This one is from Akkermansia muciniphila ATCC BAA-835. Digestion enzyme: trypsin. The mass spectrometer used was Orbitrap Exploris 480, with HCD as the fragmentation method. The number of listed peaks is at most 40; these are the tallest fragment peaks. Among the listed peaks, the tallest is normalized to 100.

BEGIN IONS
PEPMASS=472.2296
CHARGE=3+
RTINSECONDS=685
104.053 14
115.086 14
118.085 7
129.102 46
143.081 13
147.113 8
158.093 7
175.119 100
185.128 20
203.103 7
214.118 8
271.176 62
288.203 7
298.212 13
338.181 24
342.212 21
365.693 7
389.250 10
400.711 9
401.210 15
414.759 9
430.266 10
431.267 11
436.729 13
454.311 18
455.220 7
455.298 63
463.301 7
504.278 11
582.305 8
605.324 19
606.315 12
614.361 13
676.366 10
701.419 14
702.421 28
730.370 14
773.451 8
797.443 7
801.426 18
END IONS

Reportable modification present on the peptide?
No modification to report.

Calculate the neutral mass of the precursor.
Neutral mass: 1413.667 Da; formula: (m/z − 1.00728) × 3.

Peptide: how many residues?
Its length is 13 residues.

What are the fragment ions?
immonium M (104.053) | y1-NH3 (158.093) | y1 (175.119) | y2-NH3 (271.176) | y2 (288.203) | y3 (389.250) | y4 (504.278) | y5 (605.324) | y6 (676.366)

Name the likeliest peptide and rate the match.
{"MNAHSPTATDTLR": "99%"}

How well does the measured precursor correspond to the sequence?
The expected m/z is 472.2296, making the error -0.1 ppm.

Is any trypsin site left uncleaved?
It has none.